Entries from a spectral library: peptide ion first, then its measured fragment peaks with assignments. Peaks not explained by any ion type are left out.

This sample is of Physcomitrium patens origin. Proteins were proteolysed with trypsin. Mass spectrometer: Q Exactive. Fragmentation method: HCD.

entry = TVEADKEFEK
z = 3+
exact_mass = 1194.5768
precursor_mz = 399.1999
No.	m/z (Th)	RelativeIntensity	assignment
1	102.06	98	imm(E)
2	120.08	126	imm(F)
3	129.10	500	y1-H2O+
4	130.09	226	y1-NH3+
5	147.11	304	y1+
6	173.13	999	a2+
7	183.11	47	b2-H2O+
8	201.12	226	b2+
9	258.14	61	y2-H2O+
10	423.22	88	y3+
11	433.72	66	y7++
12	489.23	261	y8-H2O++
13	498.24	69	y8++
14	547.77	62	y9++
15	552.27	56	y4+
16	795.38	95	y6+
17	866.42	68	y7+
Estimated confidence: 99%

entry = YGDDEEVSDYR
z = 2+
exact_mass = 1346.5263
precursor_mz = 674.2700
No.	m/z (Th)	RelativeIntensity	assignment
1	102.06	116	imm(E)
2	136.08	999	imm(Y)
3	175.12	213	y1+
4	221.09	149	b2+
5	336.12	115	b3+
6	338.18	692	y2+
7	451.15	189	b4+
8	639.31	157	y5+
9	768.36	165	y6+
10	1127.43	154	y9+
11	1184.46	278	y10+
Estimated confidence: 99%

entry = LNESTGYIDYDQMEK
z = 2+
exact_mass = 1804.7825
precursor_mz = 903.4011
No.	m/z (Th)	RelativeIntensity	assignment
1	211.11	416	b2-NH3+
2	228.13	999	b2+
3	244.09	337	internal-NE
4	279.09	197	internal-DY
5	357.18	282	b3+
6	813.34	432	y6+
7	928.37	311	y7+
8	1041.45	401	y8+
9	1261.54	425	y10+
10	1362.59	340	y11+
11	1449.62	396	y12+
Estimated confidence: 99%

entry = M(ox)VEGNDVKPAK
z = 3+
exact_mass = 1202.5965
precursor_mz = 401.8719
No.	m/z (Th)	RelativeIntensity	assignment
1	102.06	84	imm(E)
2	129.10	999	y1-H2O+
3	130.09	307	y1-NH3+
4	147.11	369	y1+
5	200.14	53	y2-H2O+
6	201.12	67	y2-NH3+
7	218.15	150	y2+
8	219.12	346	a2+
9	247.11	65	b2+
10	271.69	291	y5++
11	297.19	57	y3-H2O+
12	312.15	39	b3-CH4SO+
13	315.20	569	y3+
14	380.54	209	prec-CH4SO+++
15	386.22	44	y7++
16	414.73	108	y8++
17	416.14	40	internal-EGND
18	425.29	59	y4-H2O+
19	443.30	168	y4+
20	470.25	198	y9-H2O++
21	479.25	51	y9++
22	479.75	58	y9++ iso1
23	542.37	44	y5+
24	598.25	96	b6-CH4SO+
25	697.32	50	b7-CH4SO+
26	828.46	61	y8+
Estimated confidence: 99%